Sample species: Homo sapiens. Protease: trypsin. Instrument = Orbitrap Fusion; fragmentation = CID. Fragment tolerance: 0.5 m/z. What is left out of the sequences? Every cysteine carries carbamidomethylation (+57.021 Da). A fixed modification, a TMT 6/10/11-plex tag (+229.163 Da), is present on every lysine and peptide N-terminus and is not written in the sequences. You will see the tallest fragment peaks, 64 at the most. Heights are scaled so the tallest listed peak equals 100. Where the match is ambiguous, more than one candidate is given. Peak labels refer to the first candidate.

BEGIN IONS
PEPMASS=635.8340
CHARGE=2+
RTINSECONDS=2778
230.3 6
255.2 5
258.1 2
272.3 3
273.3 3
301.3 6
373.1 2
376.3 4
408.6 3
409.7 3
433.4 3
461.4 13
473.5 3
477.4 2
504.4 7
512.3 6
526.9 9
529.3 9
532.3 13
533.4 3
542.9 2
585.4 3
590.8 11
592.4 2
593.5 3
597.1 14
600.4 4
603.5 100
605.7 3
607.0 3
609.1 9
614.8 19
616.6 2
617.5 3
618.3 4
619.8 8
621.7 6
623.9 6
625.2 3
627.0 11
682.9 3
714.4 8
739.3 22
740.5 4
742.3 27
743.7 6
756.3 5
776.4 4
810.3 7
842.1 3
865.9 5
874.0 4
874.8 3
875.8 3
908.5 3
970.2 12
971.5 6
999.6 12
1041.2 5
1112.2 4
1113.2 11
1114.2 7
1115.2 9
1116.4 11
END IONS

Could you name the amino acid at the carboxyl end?
R = arginine.

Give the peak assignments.
272.3 y2
529.3 y4
739.3 y6
810.3 y7
970.2 y8
301.3 b1
461.4 b2
532.3 b3
742.3 b5
999.6 b7
255.2 y2-NH3
512.3 y4-NH3
273.3 a1
433.4 a2
504.4 a3
971.5 a7
627.0 p-H2O++
533.4 b3 isotope
740.5 y6 isotope

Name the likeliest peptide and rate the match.
ACAPLPCPR
Assignment confidence: 98%

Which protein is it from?
A disintegrin and metalloproteinase with thrombospondin motifs 16 (ADAMTS16, Q8TE57), residues 1108 to 1116.

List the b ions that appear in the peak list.
b1, b2, b3, b5 and b7.

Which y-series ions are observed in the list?
y2, y4, y6, y7 and y8.

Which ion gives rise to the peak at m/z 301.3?
Assignment for m/z 301.3: b1, i.e. the first residue (A), charge 1+.